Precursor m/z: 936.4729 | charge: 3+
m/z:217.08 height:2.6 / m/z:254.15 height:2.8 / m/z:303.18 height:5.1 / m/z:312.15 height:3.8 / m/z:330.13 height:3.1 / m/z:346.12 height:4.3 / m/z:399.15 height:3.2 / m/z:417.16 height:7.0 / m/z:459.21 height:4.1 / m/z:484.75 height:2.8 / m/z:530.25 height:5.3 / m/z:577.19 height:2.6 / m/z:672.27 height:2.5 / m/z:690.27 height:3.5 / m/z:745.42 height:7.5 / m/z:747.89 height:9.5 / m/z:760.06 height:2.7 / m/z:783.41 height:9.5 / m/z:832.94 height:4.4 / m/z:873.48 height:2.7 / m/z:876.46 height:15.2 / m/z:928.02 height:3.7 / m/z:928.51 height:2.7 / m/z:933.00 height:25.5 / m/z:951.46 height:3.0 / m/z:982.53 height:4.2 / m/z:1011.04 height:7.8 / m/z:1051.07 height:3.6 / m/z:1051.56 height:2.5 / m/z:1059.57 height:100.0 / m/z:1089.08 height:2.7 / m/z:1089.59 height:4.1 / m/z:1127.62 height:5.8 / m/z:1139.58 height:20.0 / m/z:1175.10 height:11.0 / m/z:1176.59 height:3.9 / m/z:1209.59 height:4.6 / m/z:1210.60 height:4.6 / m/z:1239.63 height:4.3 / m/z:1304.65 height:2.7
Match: LSEEAC(cam)PGVLSVAPTVTQPPGREEQR - almost certain
PTMs: carbamidomethylation on C6
Molecular formula: C118H195N35O42S
Error: +1.7 ppm
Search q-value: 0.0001
Species: Mus musculus
Neutral mass: 2806.397 Da
Residues the ladder does not order: L1-E3, P14-Q18, P19-E24, Q25-R26
Annotation:
1059.57,y20²⁺
933.00,y17²⁺
1139.58,y21²⁺
876.46,y16²⁺
1175.10,y22²⁺
783.41,y14²⁺
747.89,y13²⁺
1011.04,y19²⁺
417.16,internal-SEEA
530.25,b5
303.18,y2
832.94,y15²⁺
1239.63,y23²⁺
346.12,internal-SEE
982.53,y18²⁺
459.21,b4
312.15,b3-H2O
690.27,b6
330.13,internal-EEA
951.46,y8-NH3
484.75,y8²⁺
254.15,internal-PGV
217.08,internal-SE
672.27,b6-H2O

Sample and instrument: The sample analysed here came from Mus musculus. Streptavidin bead pull-down of biotinylated proteins from TurboID-MFN2 expressing cells; LC-MS/MS on Q Exactive. Experimental condition: strain: B16F10; material: cells; genotype: stable expression of TurboID-MFN2; extract: streptavidin pull-down of biotinylated proteins. For digestion, trypsin was used. The fragmentation method was HCD, and the measurements were made on Q Exactive.